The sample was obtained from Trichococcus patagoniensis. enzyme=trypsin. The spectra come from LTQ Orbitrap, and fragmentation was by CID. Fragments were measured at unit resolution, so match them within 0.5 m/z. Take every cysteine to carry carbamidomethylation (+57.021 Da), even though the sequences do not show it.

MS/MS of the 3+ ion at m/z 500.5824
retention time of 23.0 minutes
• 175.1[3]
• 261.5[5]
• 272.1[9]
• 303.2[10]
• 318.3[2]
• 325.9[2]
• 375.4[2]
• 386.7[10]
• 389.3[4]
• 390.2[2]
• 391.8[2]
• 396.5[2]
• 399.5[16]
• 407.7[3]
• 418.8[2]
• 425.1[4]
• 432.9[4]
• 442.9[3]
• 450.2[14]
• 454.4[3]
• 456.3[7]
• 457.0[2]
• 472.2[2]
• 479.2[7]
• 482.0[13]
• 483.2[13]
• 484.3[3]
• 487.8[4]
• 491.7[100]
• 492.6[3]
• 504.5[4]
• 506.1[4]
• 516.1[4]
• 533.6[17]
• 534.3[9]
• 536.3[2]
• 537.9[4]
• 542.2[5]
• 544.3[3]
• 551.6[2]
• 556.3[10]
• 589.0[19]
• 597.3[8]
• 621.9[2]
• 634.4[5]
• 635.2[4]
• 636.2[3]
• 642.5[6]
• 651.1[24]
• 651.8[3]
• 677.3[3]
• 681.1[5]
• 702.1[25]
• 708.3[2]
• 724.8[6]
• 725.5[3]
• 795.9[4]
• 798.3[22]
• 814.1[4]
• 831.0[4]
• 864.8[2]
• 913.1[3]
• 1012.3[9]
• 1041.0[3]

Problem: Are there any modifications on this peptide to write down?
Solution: Yes. Mods: oxidation on M5 and oxidation on M9.

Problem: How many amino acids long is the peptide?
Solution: Its length is 13 residues.

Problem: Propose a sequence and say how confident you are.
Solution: VVGDM(ox)ALYM(ox)VQNK
How sure: 0.99

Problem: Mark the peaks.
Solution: 389.3 [y3]; 399.5 [y6^2]; 456.3 [y7^2]; 491.7 [y8^2]; 556.3 [b10^2]; 589.0 [b6]; 651.1 [y11^2]; 677.3 [b12^2]; 702.1 [b7]; 798.3 [y6]; 1012.3 [b9]

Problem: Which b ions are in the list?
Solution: b6, b7, b9, b10 and b12.

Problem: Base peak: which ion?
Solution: Ion: y8^2. m/z: 491.7. Corresponds to the last 8 residues (ALYMVQNK), charge 2+.

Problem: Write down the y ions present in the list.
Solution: y3, y6, y7, y8 and y11.

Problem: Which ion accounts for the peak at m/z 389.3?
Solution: m/z 389.3, ion y3, the last 3 residues (QNK), charge 1+.